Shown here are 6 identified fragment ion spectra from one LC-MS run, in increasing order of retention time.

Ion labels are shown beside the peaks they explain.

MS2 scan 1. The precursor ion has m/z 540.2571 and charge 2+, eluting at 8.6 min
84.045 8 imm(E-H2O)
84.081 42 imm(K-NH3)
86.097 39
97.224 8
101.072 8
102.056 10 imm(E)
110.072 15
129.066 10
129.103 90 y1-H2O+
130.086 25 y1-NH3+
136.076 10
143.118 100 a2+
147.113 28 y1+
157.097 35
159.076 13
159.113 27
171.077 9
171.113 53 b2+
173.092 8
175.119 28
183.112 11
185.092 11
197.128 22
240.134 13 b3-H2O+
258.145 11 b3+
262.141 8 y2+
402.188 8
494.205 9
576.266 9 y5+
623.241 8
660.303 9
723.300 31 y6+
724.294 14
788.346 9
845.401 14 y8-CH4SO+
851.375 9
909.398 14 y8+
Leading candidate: VASVM(+15.99)NAEDK
Confidence: very high
PTMs: oxidation on M5
Theoretical neutral mass: 1078.4965 Da
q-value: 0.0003
Measured neutral mass: 1078.500 Da

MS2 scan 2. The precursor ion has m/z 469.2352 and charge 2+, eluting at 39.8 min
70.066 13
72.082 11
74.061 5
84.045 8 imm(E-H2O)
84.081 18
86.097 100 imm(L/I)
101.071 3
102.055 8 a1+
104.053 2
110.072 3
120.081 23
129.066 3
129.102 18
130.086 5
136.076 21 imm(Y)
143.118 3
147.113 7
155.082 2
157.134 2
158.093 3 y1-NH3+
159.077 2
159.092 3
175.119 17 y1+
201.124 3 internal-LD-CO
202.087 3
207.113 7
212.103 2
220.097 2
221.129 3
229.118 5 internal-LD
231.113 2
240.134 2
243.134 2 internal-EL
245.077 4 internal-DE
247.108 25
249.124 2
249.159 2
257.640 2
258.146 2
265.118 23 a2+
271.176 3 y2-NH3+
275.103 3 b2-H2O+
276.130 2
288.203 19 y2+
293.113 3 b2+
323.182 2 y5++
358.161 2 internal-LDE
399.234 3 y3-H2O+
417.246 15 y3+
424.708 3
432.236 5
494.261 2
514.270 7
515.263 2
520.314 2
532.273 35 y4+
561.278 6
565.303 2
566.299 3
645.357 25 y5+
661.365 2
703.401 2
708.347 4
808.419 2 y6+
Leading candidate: EYLDELR
Confidence: very high
PTMs: none
Theoretical neutral mass: 936.4553 Da
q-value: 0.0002
Measured neutral mass: 936.456 Da

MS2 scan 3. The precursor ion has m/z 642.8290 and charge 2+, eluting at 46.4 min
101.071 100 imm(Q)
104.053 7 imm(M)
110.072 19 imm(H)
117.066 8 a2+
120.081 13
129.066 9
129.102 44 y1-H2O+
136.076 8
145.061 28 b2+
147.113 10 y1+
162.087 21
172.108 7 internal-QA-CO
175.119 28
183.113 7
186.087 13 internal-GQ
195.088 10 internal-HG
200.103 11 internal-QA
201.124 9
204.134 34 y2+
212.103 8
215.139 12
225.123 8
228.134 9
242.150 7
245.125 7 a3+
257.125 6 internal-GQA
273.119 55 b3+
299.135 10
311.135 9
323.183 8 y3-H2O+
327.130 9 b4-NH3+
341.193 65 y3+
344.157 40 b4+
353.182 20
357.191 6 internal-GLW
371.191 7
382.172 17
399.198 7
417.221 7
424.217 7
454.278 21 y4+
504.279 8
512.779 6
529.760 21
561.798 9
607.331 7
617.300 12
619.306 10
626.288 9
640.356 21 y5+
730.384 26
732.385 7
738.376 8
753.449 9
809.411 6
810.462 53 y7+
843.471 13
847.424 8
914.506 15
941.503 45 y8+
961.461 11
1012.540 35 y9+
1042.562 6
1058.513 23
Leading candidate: SGQAMGLWLHGK
Confidence: very high
PTMs: none
Theoretical neutral mass: 1283.6445 Da
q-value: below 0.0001
Measured neutral mass: 1283.643 Da

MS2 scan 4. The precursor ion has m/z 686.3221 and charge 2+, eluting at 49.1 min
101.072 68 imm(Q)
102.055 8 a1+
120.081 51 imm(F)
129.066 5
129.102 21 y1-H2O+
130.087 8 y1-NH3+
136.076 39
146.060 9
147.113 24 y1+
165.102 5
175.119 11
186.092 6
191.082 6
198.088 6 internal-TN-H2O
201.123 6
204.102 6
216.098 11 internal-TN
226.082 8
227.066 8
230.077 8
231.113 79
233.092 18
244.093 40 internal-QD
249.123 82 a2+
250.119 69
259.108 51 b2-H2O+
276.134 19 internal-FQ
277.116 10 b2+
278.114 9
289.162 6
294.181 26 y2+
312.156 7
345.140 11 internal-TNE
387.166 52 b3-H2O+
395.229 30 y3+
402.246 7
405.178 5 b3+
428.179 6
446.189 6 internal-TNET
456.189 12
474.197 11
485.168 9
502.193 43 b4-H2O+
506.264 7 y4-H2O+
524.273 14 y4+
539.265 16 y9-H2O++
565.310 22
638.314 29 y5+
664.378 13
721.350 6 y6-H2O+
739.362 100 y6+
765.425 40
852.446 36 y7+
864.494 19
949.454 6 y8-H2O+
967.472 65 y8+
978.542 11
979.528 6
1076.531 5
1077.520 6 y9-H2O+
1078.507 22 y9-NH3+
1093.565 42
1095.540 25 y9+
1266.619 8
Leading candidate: EFQDITNETFK
Confidence: high
PTMs: none
Theoretical neutral mass: 1370.6354 Da
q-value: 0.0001
Measured neutral mass: 1370.630 Da
Further peaks fit a co-eluting peptide: NYDNVTVYLNR (2+, m/z 685.84): 175.119: y1+; 278.114: b2+; 289.162: y2+; 402.246: y3+; 565.310: y4+; 664.378: y5+; 765.425: y6+; 864.494: y7+; 978.542: y8+; 1093.565: y9+

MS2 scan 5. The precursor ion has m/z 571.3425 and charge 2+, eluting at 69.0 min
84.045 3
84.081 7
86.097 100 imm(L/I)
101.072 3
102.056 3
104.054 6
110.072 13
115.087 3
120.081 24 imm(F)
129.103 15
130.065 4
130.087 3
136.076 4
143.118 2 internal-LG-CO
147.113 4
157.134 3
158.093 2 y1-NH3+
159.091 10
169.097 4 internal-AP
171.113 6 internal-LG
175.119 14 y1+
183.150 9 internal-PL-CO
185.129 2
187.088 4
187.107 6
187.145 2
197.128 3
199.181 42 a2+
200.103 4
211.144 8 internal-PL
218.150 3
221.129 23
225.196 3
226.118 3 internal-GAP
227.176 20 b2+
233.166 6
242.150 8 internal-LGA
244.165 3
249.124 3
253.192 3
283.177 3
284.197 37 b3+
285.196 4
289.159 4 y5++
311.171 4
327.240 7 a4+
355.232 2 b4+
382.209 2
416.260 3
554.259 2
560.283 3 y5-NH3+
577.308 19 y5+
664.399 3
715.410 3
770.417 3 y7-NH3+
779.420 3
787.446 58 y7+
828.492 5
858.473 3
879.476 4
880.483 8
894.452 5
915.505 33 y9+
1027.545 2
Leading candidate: LLGAPLPASFR
Confidence: very high
PTMs: none
Theoretical neutral mass: 1140.6655 Da
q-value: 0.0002
Measured neutral mass: 1140.670 Da

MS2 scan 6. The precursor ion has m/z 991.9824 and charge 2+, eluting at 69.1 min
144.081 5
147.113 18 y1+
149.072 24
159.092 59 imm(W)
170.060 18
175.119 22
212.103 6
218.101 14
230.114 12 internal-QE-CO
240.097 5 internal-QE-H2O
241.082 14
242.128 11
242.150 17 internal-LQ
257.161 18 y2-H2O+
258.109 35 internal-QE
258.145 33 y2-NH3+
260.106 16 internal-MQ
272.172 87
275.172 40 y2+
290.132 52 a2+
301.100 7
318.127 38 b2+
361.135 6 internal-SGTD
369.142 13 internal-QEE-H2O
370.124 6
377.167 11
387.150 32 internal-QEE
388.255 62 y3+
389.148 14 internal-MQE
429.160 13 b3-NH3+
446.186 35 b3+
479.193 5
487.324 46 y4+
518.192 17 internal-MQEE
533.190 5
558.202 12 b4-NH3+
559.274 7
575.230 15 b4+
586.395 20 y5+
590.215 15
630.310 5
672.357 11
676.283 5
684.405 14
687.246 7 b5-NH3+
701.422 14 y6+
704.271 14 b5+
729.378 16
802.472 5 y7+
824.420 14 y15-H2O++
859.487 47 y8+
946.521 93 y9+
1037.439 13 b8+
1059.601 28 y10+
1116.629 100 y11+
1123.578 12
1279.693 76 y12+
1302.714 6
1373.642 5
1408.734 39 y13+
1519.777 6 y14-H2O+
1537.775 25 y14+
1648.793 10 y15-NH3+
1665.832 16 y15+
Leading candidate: WMQEEYGLSGTDVVLQK
Confidence: very high
PTMs: none
Theoretical neutral mass: 1981.9455 Da
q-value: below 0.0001
Measured neutral mass: 1981.950 Da

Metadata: Taxon: Myxococcus xanthus DK 1622. Sample conditions: strain: DK1622 derivative. Proteolytic enzyme: trypsin. Analysis was carried out on Q Exactive.